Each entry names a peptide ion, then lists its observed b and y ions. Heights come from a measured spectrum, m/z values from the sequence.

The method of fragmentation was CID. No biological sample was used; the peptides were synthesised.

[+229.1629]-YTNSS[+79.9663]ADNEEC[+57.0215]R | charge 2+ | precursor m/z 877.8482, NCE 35
335.150|18.0 y_2+
393.234|14.0 b_1+
447.175|2.0 y_7++
464.192|8.0 y_3+
494.281|10.0 b_2+
530.674|3.0 y_8++
574.190|4.0 y_9++
593.235|7.0 y_4+
608.324|17.0 b_3+
631.211|7.0 y_10++
681.735|9.0 y_11++
695.356|14.0 b_4+
707.278|100.0 y_5+
822.305|28.0 y_6+
862.355|9.0 b_5+
893.342|36.0 y_7+
933.392|4.0 b_6+
1048.419|31.0 b_7+
1060.340|4.0 y_8+
1147.372|3.0 y_9+
1162.462|7.0 b_8+
1261.415|3.0 y_10+
1291.504|13.0 b_9+
1362.463|2.0 y_11+
1420.547|11.0 b_10+
1580.577|4.0 b_11+

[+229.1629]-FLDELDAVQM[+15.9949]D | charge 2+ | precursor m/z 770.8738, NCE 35
281.080|2.0 y_2+
377.239|2.0 b_1+
409.139|4.0 y_3+
490.323|25.0 b_2+
508.207|10.0 y_4+
605.350|100.0 b_3+
694.271|2.0 y_6+
734.392|11.0 b_4+
807.355|2.0 y_7+
847.476|3.0 b_5+
936.398|4.0 y_8+
962.503|2.0 b_6+
1033.540|4.0 b_7+
1132.609|13.0 b_8+
1260.667|4.0 b_9+

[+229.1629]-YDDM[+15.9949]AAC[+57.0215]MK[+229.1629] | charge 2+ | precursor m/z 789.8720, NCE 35
376.276|11.0 y_1+
393.234|8.0 b_1+
507.316|10.0 y_2+
508.260|42.0 b_2+
623.287|100.0 b_3+
667.347|15.0 y_3+
738.384|11.0 y_4+
770.323|4.0 b_4+
809.421|9.0 y_5+
841.360|4.0 b_5+
912.397|6.0 b_6+
956.456|37.0 y_6+
1071.483|20.0 y_7+
1072.428|9.0 b_7+
1186.510|7.0 y_8+
1203.468|4.0 b_8+

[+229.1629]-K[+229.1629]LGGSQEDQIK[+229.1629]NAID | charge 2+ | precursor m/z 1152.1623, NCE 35
515.808|1.0 y_7++
587.428|18.0 b_1+
637.361|2.0 b_8++
700.512|6.0 b_2+
701.872|2.0 y_10++
757.534|5.0 b_3+
789.467|12.0 y_5+
814.555|5.0 b_4+
858.952|1.0 y_14++
901.587|5.0 b_5+
902.551|5.0 y_6+
936.562|34.0 b_11++
993.583|53.0 b_12++
1029.646|84.0 b_6+
1030.609|36.0 y_7+
1085.644|100.0 b_14++
1158.688|4.0 b_7+
1273.715|63.0 b_8+
1274.679|22.0 y_9+
1401.774|8.0 b_9+
1402.738|5.0 y_10+
1489.770|3.0 y_11+
1514.858|9.0 b_10+
1546.791|2.0 y_12+
1603.812|7.0 y_13+
1716.897|8.0 y_14+

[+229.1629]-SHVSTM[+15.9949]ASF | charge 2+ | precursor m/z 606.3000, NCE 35
253.118|5.0 y_2+
317.202|2.0 b_1+
320.684|3.0 b_4++
324.155|2.0 y_3+
371.208|4.0 b_5++
444.726|52.0 b_6++
448.203|6.0 y_8++
454.261|9.0 b_2+
471.191|15.0 y_4+
480.245|93.0 b_7++
523.761|100.0 b_8++
553.330|37.0 b_3+
572.238|6.0 y_5+
640.362|12.0 b_4+
659.271|6.0 y_6+
741.409|11.0 b_5+
758.339|3.0 y_7+
888.445|6.0 b_6+
895.398|2.0 y_8+
959.482|3.0 b_7+

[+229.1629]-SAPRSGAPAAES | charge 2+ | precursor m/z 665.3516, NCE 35
317.202|5.0 b_1+
388.239|6.0 b_2+
393.227|2.0 b_6++
428.746|5.0 b_7++
474.219|7.0 y_5+
477.272|5.0 b_8++
512.790|13.0 b_9++
548.309|29.0 b_10++
612.830|100.0 b_11++
641.393|4.0 b_4+
785.447|2.0 b_6+
845.411|1.0 y_9+
856.484|9.0 b_7+
942.464|12.0 y_10+
1013.501|5.0 y_11+
1024.574|3.0 b_9+
1095.611|4.0 b_10+

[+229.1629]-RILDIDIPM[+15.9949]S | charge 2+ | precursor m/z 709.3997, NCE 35
253.085|4.0 y_2+
350.138|64.0 y_3+
386.271|3.0 b_1+
420.779|2.0 b_5++
463.222|30.0 y_4+
478.292|77.0 b_6++
499.355|2.0 b_2+
534.834|34.0 b_7++
578.249|5.0 y_5+
583.361|20.0 b_8++
612.439|4.0 b_3+
656.878|33.0 b_9++
691.333|20.0 y_6+
727.466|28.0 b_4+
840.550|8.0 b_5+
955.577|85.0 b_6+
1068.661|100.0 b_7+

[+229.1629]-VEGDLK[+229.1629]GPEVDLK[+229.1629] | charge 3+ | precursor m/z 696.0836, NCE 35
329.239|7.0 b_1+
376.276|8.0 y_1+
458.281|11.0 b_2+
489.360|56.0 y_2+
515.303|2.0 b_3+
550.839|17.0 b_6++
579.350|17.0 b_7++
604.387|9.0 y_3+
627.877|3.0 b_8++
630.330|57.0 b_4+
672.419|9.0 y_8++
703.455|8.0 y_4+
728.961|97.0 y_9++
741.932|9.0 b_10++
743.414|5.0 b_5+
786.474|3.0 y_10++
799.445|100.0 b_11++
814.985|11.0 y_11++
832.498|2.0 y_5+
855.988|5.0 b_12++
879.506|20.0 y_12++
929.551|23.0 y_6+
986.572|17.0 y_7+
1100.672|2.0 b_6+
1157.693|1.0 b_7+

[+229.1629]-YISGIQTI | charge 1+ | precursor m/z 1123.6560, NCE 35
393.234|20.0 b_1+
506.318|32.0 b_2+
593.350|25.0 b_3+
650.371|56.0 b_4+
731.430|3.0 y_7+
763.455|92.0 b_5+
891.514|100.0 b_6+
992.561|68.0 b_7+

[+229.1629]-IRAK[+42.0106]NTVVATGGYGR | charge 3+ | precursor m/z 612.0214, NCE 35
175.119|2.0 y_1+
232.140|2.0 y_2+
250.181|1.0 b_2++
285.700|1.0 b_3++
305.651|1.0 y_6++
341.169|4.0 y_7++
343.254|3.0 b_1+
370.753|4.0 b_4++
390.704|1.0 y_8++
395.204|3.0 y_3+
427.774|16.0 b_5++
440.238|5.0 y_9++
452.225|16.0 y_4+
478.298|56.0 b_6++
499.355|3.0 b_2+
509.247|47.0 y_5+
527.832|100.0 b_7++
547.783|7.0 y_11++
570.393|12.0 b_3+
577.366|96.0 b_8++
632.836|6.0 y_12++
663.409|27.0 b_10++
681.331|91.0 y_7+
691.919|10.0 b_11++
720.430|44.0 b_12++
740.498|2.0 b_4+
746.405|7.0 y_14++
780.400|99.0 y_8+
801.962|18.0 b_13++
830.473|28.0 b_14++
854.541|7.0 b_5+
879.468|18.0 y_9+
955.589|8.0 b_6+
980.516|4.0 y_10+
1054.657|17.0 b_7+
1094.559|3.0 y_11+
1153.725|6.0 b_8+
1224.763|1.0 b_9+
1335.702|1.0 y_13+
1439.853|1.0 b_12+

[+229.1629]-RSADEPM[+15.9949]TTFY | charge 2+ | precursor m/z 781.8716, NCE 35
329.150|4.0 y_2+
386.271|2.0 b_1+
394.709|2.0 b_5++
430.197|1.0 y_3+
443.235|1.0 b_6++
516.753|4.0 b_7++
531.245|2.0 y_4+
544.340|3.0 b_3+
567.277|8.0 b_8++
617.800|14.0 b_9++
659.367|100.0 b_4+
678.280|5.0 y_5+
691.335|48.0 b_10++
775.333|2.0 y_6+
788.410|14.0 b_5+
904.376|9.0 y_7+
1032.498|3.0 b_7+
1133.546|2.0 b_8+
1234.594|3.0 b_9+

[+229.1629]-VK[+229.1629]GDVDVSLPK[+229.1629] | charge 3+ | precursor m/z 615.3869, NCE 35
237.168|2.0 y_2++
329.239|5.0 b_1+
337.226|1.0 y_4++
343.752|5.0 b_2++
372.263|2.0 b_3++
376.276|19.0 y_1+
386.760|1.0 y_5++
429.776|96.0 b_4++
444.274|6.0 y_6++
473.328|92.0 y_2+
479.310|8.0 b_5++
536.824|100.0 b_6++
551.321|3.0 y_8++
579.832|2.0 y_9++
586.358|3.0 b_7++
586.413|57.0 y_3+
629.874|35.0 b_8++
673.445|24.0 y_4+
686.497|49.0 b_2+
734.942|5.0 b_10++
743.518|2.0 b_3+
758.461|6.0 y_10++
772.513|29.0 y_5+
858.545|1.0 b_4+
887.540|7.0 y_6+
986.608|19.0 y_7+
1072.640|10.0 b_6+
1371.825|2.0 b_9+

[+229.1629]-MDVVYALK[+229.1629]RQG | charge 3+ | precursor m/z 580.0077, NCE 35
360.199|3.6 y_3+
361.211|7.1 b_1+
415.774|4.8 y_5++
451.293|7.1 y_6++
476.238|67.9 b_2+
532.824|16.7 y_7++
582.359|1.2 y_8++
631.893|100.0 y_9++
674.374|44.0 b_4+
689.406|53.6 y_10++
717.457|6.0 y_4+
767.963|3.6 b_9++
830.541|6.0 y_5+
837.438|15.5 b_5+
901.578|6.0 y_6+
908.475|14.3 b_6+
1021.559|2.4 b_7+
1064.641|6.0 y_7+

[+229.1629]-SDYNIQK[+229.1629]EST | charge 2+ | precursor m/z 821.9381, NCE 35
317.202|5.2 b_1+
432.229|37.7 b_2+
595.292|7.8 b_3+
654.372|33.8 b_7++
663.841|3.9 y_9++
693.398|18.2 y_4+
709.335|29.9 b_4+
718.893|100.0 b_8++
762.409|49.3 b_9++
934.541|5.2 y_6+
950.478|14.3 b_6+
1048.584|9.1 y_7+
1211.647|33.8 y_8+
1326.674|6.5 y_9+